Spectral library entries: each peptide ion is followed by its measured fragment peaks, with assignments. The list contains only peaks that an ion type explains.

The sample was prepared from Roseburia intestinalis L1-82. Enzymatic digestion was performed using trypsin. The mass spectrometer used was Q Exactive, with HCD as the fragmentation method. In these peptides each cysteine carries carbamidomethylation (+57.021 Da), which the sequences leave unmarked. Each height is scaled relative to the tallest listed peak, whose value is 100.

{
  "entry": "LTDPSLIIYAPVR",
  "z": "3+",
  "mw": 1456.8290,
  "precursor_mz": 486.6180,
  "mz": [136.076, 157.097, 158.092, 167.081, 169.097, 173.128, 175.119, 185.092, 186.123, 187.144, 197.128, 199.180, 201.123, 207.113, 215.139, 227.175, 235.107, 249.159, 257.160, 274.187, 277.154, 280.165, 282.108, 298.176, 300.118, 312.155, 330.165, 354.213, 371.240, 411.259, 413.202, 425.250, 442.277, 496.239, 514.250, 524.343, 605.340, 609.323, 627.334, 718.423, 722.408, 740.417, 831.508],
  "intensity": [62, 4, 4, 12, 3, 3, 31, 14, 10, 10, 12, 12, 6, 10, 6, 8, 6, 10, 3, 3, 5, 20, 13, 22, 6, 5, 5, 24, 39, 16, 4, 5, 43, 8, 7, 5, 100, 12, 20, 43, 5, 14, 9],
  "label": ["Imm-Y", "internal PS-CO", "y(1)-NH3+", "internal PS-H2O", "internal AP", "internal SL-CO", "y(1)+", "internal PS", "y(3)++", "a(2)+", "b(2)-H2O+", "internal LI-CO", "internal SL", "internal YA-CO", "b(2)+", "internal LI", "internal YA", "internal IY-CO", "y(2)-NH3+", "y(2)+", "internal IY", "internal PSL-H2O", "internal DPS-H2O", "internal PSL", "internal DPS", "b(3)-H2O+", "b(3)+", "y(3)-NH3+", "y(3)+", "internal PSLI", "internal DPSL", "y(4)-NH3+", "y(4)+", "b(5)-H2O+", "b(5)+", "internal PSLII", "y(5)+", "b(6)-H2O+", "b(6)+", "y(6)+", "b(7)-H2O+", "b(7)+", "y(7)+"]
}
How sure: 0.99

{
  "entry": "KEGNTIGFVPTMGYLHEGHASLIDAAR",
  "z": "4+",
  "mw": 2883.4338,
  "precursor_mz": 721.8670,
  "mz": [199.108, 201.123, 240.134, 251.150, 267.108, 317.193, 432.220, 530.258, 545.304, 550.232, 570.293, 638.823, 643.341, 646.987, 658.387, 682.351, 695.364, 700.362, 745.421, 776.897, 805.408, 816.457, 829.420, 830.410, 847.430, 870.927, 912.451, 918.507, 921.452, 928.493, 946.499, 953.522, 960.972, 961.472, 969.978, 1010.539, 1139.582, 1276.639, 1389.728],
  "intensity": [29, 8, 8, 11, 9, 69, 24, 23, 19, 9, 9, 34, 20, 25, 11, 9, 20, 71, 32, 11, 48, 32, 14, 13, 100, 41, 8, 12, 40, 10, 65, 16, 11, 15, 94, 48, 38, 40, 13],
  "label": ["internal PT", "internal SL", "b(2)-H2O+", "internal LH", "internal HE", "y(3)+", "y(4)+", "b(5)+", "y(5)+", "internal PTMGY", "y(11)++", "y(12)++", "b(6)+", "y(18)+++", "y(6)+", "b(7)-H2O+", "y(13)++", "b(7)+", "y(7)+", "y(14)++", "y(15)++", "y(8)+", "b(8)-H2O+", "b(8)-NH3+", "b(8)+", "y(16)++", "y(17)-H2O++", "a(9)+", "y(17)++", "b(9)-H2O+", "b(9)+", "y(9)+", "y(18)-H2O++", "y(18)-NH3++", "y(18)++", "y(10)+", "y(11)+", "y(12)+", "y(13)+"]
}
How sure: 0.99

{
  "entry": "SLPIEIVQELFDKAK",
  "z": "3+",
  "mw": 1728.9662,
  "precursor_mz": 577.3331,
  "mz": [120.081, 129.102, 130.086, 147.113, 173.128, 201.123, 218.150, 340.186, 346.245, 453.270, 461.272, 470.261, 552.340, 608.340, 660.364, 721.423, 765.433, 765.934, 850.467, 978.522, 1077.588, 1190.676, 1191.683, 1319.720],
  "intensity": [12, 15, 3, 3, 100, 18, 3, 49, 12, 29, 10, 3, 10, 27, 7, 13, 9, 9, 13, 10, 13, 5, 6, 10],
  "label": ["Imm-F", "y(1)-H2O+", "y(1)-NH3+", "y(1)+", "a(2)+", "b(2)+", "y(2)+", "internal PIE", "y(3)+", "internal LPIE", "y(4)+", "internal EIVQ", "internal PIEIV", "y(5)+", "y(11)++", "y(6)+", "y(13)++", "y(13)++ iso1", "y(7)+", "y(8)+", "y(9)+", "y(10)+", "y(10)+ iso1", "y(11)+"]
}
How sure: 0.99

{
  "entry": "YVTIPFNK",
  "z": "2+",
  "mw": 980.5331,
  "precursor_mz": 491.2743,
  "mz": [70.066, 72.081, 74.061, 84.081, 86.097, 87.056, 120.081, 129.102, 130.086, 136.076, 147.113, 173.128, 183.113, 187.144, 197.129, 201.123, 215.139, 235.144, 243.145, 244.129, 245.128, 261.155, 263.139, 346.176, 359.171, 364.186, 408.223, 487.266, 488.250, 505.276, 618.360, 719.408, 818.474],
  "intensity": [19, 30, 2, 7, 22, 1, 6, 12, 2, 100, 5, 1, 1, 7, 1, 3, 3, 63, 2, 4, 8, 19, 13, 5, 8, 4, 5, 3, 4, 50, 3, 8, 1],
  "label": ["Imm-P", "Imm-V", "Imm-T", "Imm-K-NH3", "Imm-L/I", "Imm-N", "Imm-F", "y(1)-H2O+", "y(1)-NH3+", "Imm-Y", "y(1)+", "internal VT-CO", "internal VT-H2O", "internal TI-CO", "internal TI-H2O", "internal VT", "internal TI", "a(2)+", "y(2)-H2O+", "y(2)-NH3+", "b(2)-H2O+", "y(2)+", "b(2)+", "b(3)-H2O+", "internal PFN", "b(3)+", "y(3)+", "y(4)-H2O+", "y(4)-NH3+", "y(4)+", "y(5)+", "y(6)+", "y(7)+"]
}
How sure: 0.99

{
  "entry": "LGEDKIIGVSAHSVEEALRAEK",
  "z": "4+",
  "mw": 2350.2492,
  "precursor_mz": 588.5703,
  "mz": [171.113, 226.118, 244.129, 300.156, 415.181, 423.556, 543.277, 566.304, 625.826, 634.833, 656.360, 687.414, 713.867, 763.395, 791.912, 816.455, 848.452, 904.995, 945.499, 1044.567, 1131.603],
  "intensity": [52, 64, 72, 27, 31, 41, 55, 51, 34, 75, 73, 27, 57, 45, 100, 34, 76, 37, 41, 29, 74],
  "label": ["b(2)+", "internal GVS-H2O", "internal GVS", "b(3)+", "b(4)+", "y(11)+++", "b(5)+", "y(10)++", "y(11)-H2O++", "y(11)++", "b(6)+", "y(6)+", "y(13)++", "y(14)++", "y(15)++", "y(7)+", "y(16)++", "y(17)++", "y(8)+", "y(9)+", "y(10)+"]
}
How sure: 0.99